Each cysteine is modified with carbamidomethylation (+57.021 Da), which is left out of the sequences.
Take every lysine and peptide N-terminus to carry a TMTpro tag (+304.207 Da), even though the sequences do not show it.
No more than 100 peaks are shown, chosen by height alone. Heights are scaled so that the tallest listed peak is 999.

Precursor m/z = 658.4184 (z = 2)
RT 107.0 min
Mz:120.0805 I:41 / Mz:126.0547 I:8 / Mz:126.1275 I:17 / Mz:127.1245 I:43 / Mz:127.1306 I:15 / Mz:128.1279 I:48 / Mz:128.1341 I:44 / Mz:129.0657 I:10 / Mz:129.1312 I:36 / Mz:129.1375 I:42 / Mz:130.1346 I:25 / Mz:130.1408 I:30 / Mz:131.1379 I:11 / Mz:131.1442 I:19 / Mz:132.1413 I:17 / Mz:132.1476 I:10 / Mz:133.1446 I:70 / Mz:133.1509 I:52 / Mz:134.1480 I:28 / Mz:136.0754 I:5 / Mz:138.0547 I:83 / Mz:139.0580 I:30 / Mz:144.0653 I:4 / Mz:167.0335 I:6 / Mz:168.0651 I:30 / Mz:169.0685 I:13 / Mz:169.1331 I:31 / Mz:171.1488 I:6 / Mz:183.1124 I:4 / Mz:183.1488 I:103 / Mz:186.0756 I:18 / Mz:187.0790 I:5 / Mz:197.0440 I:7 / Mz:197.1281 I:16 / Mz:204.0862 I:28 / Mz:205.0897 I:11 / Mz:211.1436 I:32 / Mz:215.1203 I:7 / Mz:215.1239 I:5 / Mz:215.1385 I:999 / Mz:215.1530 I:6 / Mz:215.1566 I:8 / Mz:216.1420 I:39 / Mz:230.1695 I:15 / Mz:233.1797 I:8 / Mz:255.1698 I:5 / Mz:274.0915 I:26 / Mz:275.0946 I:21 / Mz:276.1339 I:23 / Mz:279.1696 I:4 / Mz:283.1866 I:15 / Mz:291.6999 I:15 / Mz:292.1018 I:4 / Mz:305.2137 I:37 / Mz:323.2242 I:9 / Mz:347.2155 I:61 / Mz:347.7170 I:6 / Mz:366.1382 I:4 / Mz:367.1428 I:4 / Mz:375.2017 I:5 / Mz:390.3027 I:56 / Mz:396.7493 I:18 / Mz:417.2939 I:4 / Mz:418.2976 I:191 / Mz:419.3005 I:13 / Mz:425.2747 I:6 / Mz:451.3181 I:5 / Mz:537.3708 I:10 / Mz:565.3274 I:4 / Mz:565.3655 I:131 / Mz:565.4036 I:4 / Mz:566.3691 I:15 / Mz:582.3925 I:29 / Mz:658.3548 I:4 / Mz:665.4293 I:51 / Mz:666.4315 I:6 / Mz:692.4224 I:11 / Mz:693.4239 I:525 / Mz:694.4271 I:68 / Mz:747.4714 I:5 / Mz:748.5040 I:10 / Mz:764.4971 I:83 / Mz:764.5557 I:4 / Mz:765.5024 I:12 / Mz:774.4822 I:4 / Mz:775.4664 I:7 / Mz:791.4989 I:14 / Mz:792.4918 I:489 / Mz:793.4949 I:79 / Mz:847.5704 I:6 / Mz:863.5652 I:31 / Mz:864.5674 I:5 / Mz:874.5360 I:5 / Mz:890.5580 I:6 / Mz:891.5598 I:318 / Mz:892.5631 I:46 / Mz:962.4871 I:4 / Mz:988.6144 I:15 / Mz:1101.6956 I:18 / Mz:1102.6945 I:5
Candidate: IFQVVPIPV
Probability: 0.99
Calculated monoisotopic mass: 1314.8236 Da | Error: -1.0 ppm | Share of listed intensity explained: 86% | Bonds covered: 7 of 8 | Source protein: Cell migration-inducing and hyaluronan-binding protein (CEMIP, Q8WUJ3) | Position in protein: 1347-1355 | Measured neutral mass: 1314.822 Da | Order taken from the database: P8-V9
Peak annotations:
ion	m/z
y2	215.1385
b3	693.4239
b4	792.4918
b5	891.5598
b1	418.2976
b2	565.3655
int(PI-CO)	183.1488
a4	764.4971
b4 M+1	793.4949
reporter	133.1446
b3 M+1	694.4271
a1	390.3027
reporter	133.1509
a3	665.4293
reporter	128.1279
b5 M+1	892.5631
reporter	128.1341
reporter	127.1245
reporter	129.1375
immonium F	120.0805
y2 M+1	216.1420
intact tag	305.2137
reporter	129.1312
int(PI)	211.1436
a5	863.5652
reporter	130.1408
reporter	134.1480
reporter	130.1346
int(FQ)	276.1339
reporter	131.1442
b7	1101.6956
reporter	132.1413
reporter	126.1275
y2-H2O	197.1281
b6	988.6144
reporter	127.1306
b2 M+1	566.3691
b1 M+1	419.3005
a4 M+1	765.5024
reporter	131.1379
a2	537.3708
reporter	132.1476
b4-NH3	775.4664
a3 M+1	666.4315
y4	425.2747
b5-NH3	874.5360
a5 M+1	864.5674
int(FQV)	375.2017
b7 M+1	1102.6945
b4-H2O	774.4822

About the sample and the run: Source species: Homo sapiens. The proteins underwent trypsin digestion. The instrument was Orbitrap Exploris 480, and the fragmentation method was HCD.